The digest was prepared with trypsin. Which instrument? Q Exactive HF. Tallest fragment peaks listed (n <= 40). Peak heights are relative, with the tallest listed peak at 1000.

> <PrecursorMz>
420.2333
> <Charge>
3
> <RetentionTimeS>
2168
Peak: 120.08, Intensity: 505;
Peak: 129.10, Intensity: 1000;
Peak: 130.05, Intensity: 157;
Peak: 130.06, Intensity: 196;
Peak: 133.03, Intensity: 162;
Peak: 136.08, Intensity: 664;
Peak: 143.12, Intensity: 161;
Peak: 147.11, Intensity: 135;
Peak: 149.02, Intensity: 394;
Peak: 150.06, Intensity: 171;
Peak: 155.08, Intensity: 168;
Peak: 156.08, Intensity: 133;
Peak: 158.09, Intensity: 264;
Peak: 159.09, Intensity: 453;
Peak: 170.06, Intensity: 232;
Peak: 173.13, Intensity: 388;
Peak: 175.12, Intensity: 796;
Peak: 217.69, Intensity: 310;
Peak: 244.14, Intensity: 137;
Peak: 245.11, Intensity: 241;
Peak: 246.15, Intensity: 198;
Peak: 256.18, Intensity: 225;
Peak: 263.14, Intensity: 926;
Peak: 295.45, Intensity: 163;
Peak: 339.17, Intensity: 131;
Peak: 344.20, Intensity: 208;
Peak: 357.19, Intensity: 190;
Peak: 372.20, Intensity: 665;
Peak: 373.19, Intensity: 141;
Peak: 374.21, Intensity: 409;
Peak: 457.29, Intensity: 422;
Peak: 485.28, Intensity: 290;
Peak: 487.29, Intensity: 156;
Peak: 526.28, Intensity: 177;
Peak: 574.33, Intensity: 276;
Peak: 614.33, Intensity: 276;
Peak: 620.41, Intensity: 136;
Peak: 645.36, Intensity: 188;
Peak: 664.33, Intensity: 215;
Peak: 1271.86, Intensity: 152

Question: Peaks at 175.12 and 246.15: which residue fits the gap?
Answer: A residue mass of 71.04, that of alanine (A), matches the observed gap of 71.03.

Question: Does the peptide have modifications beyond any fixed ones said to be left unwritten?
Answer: No modification to report.

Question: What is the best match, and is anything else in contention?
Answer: RSQLEASIQAR (0.99)

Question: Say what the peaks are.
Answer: y1 (175.12) | y2 (246.15) | y3 (374.21) | y4 (487.29) | y5 (574.33) | y6 (645.36) | b2 (244.14) | b3 (372.20) | b4 (485.28) | b5 (614.33) | y1-NH3 (158.09) | y3-NH3 (357.19) | a3 (344.20) | a4 (457.29)

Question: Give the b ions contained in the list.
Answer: b2, b3, b4 and b5.

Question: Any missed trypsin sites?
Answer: Cleavage was missed after R1, for a total of 1.